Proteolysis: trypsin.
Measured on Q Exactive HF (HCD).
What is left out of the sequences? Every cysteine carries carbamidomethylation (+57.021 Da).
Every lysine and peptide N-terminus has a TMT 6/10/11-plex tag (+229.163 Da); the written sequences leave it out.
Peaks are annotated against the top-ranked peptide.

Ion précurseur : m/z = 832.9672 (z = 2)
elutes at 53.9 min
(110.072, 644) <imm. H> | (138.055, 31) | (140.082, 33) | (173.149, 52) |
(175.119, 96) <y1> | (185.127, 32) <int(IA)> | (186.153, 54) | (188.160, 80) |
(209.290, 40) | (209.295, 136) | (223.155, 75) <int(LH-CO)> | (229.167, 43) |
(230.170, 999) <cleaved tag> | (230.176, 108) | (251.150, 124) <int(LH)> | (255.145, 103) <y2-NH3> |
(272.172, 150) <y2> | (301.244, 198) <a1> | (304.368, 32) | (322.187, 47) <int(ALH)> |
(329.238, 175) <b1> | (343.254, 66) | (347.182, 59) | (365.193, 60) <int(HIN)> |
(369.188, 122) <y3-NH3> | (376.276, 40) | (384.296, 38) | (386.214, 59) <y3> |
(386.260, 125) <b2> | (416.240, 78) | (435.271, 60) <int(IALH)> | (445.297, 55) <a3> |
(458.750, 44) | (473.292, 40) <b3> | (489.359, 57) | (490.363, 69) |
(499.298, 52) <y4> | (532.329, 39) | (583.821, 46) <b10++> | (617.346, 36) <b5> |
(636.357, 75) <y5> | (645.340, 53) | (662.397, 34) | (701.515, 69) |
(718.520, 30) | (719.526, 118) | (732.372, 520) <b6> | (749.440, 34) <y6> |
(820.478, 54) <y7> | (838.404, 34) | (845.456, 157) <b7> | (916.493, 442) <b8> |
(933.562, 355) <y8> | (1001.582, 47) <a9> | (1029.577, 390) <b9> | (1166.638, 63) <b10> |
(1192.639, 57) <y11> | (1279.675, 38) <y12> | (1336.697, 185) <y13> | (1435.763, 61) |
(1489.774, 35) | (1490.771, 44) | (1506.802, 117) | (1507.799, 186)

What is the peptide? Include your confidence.
VGSSGDIALHINPR
Confidence: confident
Alternatives: none found

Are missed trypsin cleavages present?
No missed cleavages.

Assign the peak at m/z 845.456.
The peak at m/z 845.456 comes from b7, that is, the first 7 residues (VGSSGDI), charge 1+.

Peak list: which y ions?
y1, y2, y3, y4, y5, y6, y7, y8, y11, y12 and y13.